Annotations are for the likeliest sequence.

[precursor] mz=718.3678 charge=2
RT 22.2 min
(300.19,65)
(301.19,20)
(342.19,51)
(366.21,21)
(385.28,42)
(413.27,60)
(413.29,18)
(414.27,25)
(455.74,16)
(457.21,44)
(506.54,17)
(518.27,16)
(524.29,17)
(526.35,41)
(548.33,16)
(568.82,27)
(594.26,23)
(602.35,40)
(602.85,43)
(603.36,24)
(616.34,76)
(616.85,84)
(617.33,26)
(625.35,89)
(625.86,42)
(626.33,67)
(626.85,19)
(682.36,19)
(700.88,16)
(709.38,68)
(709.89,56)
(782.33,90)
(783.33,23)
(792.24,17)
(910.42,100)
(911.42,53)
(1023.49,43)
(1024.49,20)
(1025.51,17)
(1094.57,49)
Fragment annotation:
mz,ion
342.19,y2
457.21,y3
594.26,y4
782.33,y6
910.42,y7
455.74,y7²⁺
1023.49,y8
568.82,y9²⁺
300.19,b3
413.27,b4
526.35,b5
1094.57,b10
616.34,b11²⁺
385.28,a4
709.38,parent-H2O²⁺
783.33,y6 M+1
911.42,y7 M+1
1024.49,y8 M+1
Sequence: AIDIIKSTHDHW [0.99]
PTMs: none; Calculated monoisotopic mass: 1434.7256 Da; Precursor mass error: -3.1 ppm; Share of listed intensity explained: 56%; Bond coverage: 8 of 11; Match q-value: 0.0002; Protein match: Inorganic pyrophosphatase (PPA1, Q15181); Location: 216-227; Species: Homo sapiens; Stretches of unproven order: A1-D3, S7-T8

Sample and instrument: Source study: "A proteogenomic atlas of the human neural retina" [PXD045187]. This sample is of Homo sapiens origin. Recorded for this sample: material: neural retina; clinical group: healthy (no visual impairment). The enzyme used for digestion was chymotrypsin. Tandem mass spectra were obtained on timsTOF Pro 2. Fragments were measured at unit resolution, so match them within 0.5 m/z.